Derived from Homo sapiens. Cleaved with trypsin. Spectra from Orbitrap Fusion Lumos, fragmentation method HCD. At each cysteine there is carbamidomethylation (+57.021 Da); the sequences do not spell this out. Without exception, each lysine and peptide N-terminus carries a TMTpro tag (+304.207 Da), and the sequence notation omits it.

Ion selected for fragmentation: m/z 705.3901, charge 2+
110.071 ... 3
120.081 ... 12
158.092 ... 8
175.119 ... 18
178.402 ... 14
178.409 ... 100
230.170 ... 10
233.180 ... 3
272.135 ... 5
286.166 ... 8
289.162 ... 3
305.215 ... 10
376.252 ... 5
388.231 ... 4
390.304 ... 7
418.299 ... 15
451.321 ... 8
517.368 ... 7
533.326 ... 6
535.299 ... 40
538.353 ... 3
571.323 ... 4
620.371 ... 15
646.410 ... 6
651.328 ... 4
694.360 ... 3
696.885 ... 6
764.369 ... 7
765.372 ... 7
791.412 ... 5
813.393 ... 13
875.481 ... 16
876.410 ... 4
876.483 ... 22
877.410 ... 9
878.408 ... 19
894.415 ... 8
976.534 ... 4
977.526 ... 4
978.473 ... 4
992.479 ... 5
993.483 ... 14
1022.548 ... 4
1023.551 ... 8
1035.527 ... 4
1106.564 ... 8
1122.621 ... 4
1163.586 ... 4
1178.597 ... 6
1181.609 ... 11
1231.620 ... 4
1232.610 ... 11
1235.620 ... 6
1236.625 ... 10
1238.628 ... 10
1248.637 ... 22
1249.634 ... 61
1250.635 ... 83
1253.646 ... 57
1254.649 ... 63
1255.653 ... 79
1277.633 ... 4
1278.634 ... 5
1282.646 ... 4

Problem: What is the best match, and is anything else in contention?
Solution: LVENDFVGGR (99%)

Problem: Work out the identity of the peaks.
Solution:
535.299,y5
175.119,y1
875.481,b5
418.299,b1
120.081,immonium F
305.215,cleaved tag
158.092,y1-NH3
517.368,b2
764.369,y7
390.304,a1
646.410,b3
272.135,y3-NH3
992.479,y9
388.231,y4
1022.548,b6
289.162,y3

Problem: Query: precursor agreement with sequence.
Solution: m/z (calc) = 705.3890; error = +1.5 ppm.